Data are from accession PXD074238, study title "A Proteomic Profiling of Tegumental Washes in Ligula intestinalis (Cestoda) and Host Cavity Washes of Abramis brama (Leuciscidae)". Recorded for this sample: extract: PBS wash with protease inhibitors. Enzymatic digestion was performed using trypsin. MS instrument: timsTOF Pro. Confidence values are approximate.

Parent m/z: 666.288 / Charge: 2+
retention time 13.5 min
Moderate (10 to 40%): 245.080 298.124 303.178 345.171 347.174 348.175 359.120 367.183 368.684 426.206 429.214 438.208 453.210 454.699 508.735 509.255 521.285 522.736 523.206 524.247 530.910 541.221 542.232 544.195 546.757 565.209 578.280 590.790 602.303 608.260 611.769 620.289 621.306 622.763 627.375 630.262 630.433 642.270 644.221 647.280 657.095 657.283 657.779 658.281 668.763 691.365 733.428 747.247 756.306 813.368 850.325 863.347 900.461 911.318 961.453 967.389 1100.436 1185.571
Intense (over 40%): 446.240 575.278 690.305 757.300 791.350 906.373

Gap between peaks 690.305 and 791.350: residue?
The distance between the peaks is 101.045, which fits the residue mass of threonine (T), 101.048.

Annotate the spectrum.
y4-NH3 at 429.214 | y4 at 446.240 | y9-H2O(2+) at 508.735 | b5-H2O at 523.206 | b5 at 541.221 | y5 at 575.278 | b6 at 642.270 | precursor-H2O(2+) at 657.283 | precursor-NH3(2+) at 657.779 | precursor-NH3(2+) M+1 at 658.281 | y6 at 690.305 | b7 at 757.300 | y7 at 791.350 | y8 at 906.373 | b9-H2O at 967.389 | b10 at 1100.436

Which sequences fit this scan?
(pyro)-QEGKDTDEVDGR
Estimated confidence: very strong

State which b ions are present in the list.
b5, b6, b7 and b10.

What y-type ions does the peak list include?
y4, y5, y6, y7 and y8.